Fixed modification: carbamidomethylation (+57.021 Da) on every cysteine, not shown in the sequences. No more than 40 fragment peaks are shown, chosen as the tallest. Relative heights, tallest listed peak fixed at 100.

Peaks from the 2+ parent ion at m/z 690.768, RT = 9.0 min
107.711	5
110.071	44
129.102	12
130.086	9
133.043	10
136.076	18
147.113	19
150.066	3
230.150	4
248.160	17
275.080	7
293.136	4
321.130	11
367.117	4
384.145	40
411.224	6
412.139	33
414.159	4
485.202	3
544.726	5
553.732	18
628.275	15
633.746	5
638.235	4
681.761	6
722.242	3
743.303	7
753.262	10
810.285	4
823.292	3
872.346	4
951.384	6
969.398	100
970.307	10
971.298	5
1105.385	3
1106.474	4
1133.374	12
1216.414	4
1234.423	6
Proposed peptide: GGCHPEDGCYTK, very high
Molecular formula: C55H81N17O21S2
Monoisotopic mass: 1379.5234 Da
Bonds covered: 10 of 11
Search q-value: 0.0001
Neutral mass: 1379.521 Da
Residues whose order the peaks leave open: none
Annotation: 110.071 is immonium H, 129.102 is y1-H2O, 130.086 is y1-NH3, 133.043 is immonium C(cam), 136.076 is immonium Y, 147.113 is y1, 230.150 is y2-H2O, 248.160 is y2, 275.080 is b3, 384.145 is a4, 411.224 is y3, 412.139 is b4, 485.202 is y8++, 544.726 is y9-H2O++, 553.732 is y9++, 628.275 is y5, 633.746 is y10++, 638.235 is b6, 681.761 is precursor-H2O++, 722.242 is internal-PEDGCY, 743.303 is y6, 753.262 is b7, 810.285 is b8, 872.346 is y7, 951.384 is y8-H2O, 969.398 is y8, 970.307 is b9, 1105.385 is a10, 1133.374 is b10, 1216.414 is b11-H2O, 1234.423 is b11

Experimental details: The peptides result from digestion with trypsin. Precursors were fragmented using HCD; instrument: Orbitrap Exploris 480.